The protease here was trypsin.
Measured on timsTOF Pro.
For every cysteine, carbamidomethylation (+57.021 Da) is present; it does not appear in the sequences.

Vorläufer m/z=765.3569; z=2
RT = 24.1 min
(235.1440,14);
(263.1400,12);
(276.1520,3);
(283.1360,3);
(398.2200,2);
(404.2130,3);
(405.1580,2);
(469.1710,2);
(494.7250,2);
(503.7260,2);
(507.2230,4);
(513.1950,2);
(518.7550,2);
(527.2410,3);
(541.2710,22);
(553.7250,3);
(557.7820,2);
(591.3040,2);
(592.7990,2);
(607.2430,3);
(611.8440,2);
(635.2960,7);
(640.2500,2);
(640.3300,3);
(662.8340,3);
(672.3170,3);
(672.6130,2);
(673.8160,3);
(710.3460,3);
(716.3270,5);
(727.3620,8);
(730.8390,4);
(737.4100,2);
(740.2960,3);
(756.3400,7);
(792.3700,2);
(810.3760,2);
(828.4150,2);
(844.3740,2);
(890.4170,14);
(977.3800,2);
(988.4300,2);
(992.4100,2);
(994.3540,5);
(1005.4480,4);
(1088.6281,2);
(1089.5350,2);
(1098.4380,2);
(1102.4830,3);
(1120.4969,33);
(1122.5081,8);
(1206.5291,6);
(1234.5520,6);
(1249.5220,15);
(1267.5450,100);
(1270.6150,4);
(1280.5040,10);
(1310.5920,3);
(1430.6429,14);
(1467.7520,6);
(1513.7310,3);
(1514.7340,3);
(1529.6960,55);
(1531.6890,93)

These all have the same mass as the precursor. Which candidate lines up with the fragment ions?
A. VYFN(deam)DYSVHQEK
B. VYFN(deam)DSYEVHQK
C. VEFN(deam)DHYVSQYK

(A)
In terms of matched b and y ions, the counts are 11 for A, 7 for B and 2 for C.

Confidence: 98%
Annotated peaks: 235.14 a2; 263.14 b2; 276.15 y2; 404.21 y3; 494.73 y8-NH3^2; 507.22 b4-H2O; 541.27 y4; 640.25 b5; 640.33 y5; 710.35 y6-NH3; 727.36 y6; 756.34 prec-H2O^2; 890.42 y7; 988.43 y8-NH3; 1005.45 y8; 1102.48 y9-H2O; 1120.50 y9; 1249.52 y10-H2O; 1267.55 y10; 1430.64 y11